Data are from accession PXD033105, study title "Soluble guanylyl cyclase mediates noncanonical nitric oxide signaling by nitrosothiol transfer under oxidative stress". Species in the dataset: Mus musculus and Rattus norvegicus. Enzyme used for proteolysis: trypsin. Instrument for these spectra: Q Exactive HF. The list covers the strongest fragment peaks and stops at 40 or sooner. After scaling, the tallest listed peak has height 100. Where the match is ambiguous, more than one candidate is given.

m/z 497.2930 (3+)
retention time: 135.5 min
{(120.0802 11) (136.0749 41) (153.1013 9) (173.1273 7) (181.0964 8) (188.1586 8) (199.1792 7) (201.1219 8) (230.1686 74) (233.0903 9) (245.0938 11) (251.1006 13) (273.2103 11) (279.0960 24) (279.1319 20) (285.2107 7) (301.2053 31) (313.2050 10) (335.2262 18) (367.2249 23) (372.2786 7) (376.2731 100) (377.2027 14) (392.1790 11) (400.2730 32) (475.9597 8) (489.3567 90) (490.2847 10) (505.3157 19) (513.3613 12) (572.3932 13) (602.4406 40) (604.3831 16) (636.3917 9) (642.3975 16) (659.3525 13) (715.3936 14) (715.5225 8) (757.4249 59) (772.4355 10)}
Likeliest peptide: [+229.1629]-AVLEDPM[+15.9949]LK[+229.1629]
Confidence: 0.99
Formula: C61[13C]8H118N12[15N]2O19S
Calculated mass: 1488.8627 Da
Precursor mass error: -3.7 ppm
Explained intensity: 60%
Bonds covered: 8 of 8
Fragment matches: 230.1686 -> tag ion | 245.0938 -> internal PM[+15.9949] | 273.2103 -> a1 | 301.2053 -> b1 | 335.2262 -> y4-CH4SO^2+ | 367.2249 -> y4^2+ | 372.2786 -> a2 | 376.2731 -> y1 | 400.2730 -> b2 | 475.9597 -> precursor-CH4SO^3+ | 489.3567 -> y2 | 513.3613 -> b3 | 572.3932 -> y3-CH4SO | 636.3917 -> y3 | 642.3975 -> b4 | 757.4249 -> b5